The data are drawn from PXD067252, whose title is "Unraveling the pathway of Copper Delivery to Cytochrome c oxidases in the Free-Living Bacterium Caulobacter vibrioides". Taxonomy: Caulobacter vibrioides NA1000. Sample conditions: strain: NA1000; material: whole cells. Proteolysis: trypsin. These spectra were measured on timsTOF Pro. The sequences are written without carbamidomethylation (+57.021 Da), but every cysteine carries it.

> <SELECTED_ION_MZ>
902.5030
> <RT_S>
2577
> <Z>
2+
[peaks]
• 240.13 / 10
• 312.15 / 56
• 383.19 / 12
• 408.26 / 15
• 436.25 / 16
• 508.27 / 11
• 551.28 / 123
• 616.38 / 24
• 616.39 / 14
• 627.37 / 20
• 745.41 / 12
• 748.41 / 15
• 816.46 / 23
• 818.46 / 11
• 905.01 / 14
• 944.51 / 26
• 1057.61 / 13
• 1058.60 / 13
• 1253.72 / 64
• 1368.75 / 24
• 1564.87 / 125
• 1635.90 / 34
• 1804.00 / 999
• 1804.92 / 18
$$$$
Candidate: APAPVDPVLQAEGVATLR, secure, 99%
Modifications: none
Theoretical neutral mass: 1802.9890 Da
Matched intensity: 92%
Bonds covered: 9 of 17
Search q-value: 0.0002
Source protein: Tim44-like domain protein (CCNA_03857, A0A0H3CE89)
Protein's organism: Caulobacter vibrioides
Peptide ends: one end was not made by the enzyme
Order taken from the database: A1-P2, P4-V5, P7-V8, G13-R18
Labelled peaks: 1804.00 -> precursor, 1564.87 -> y15, 551.28 -> b6, 1253.72 -> y12, 1635.90 -> y16, 944.51 -> y9, 616.38 -> y6, 1368.75 -> y13, 816.46 -> y8, 627.37 -> y12++, 436.25 -> b5, 408.26 -> a5, 1057.61 -> y10, 383.19 -> int. APVD, 745.41 -> y7, 818.46 -> y16++, 240.13 -> b3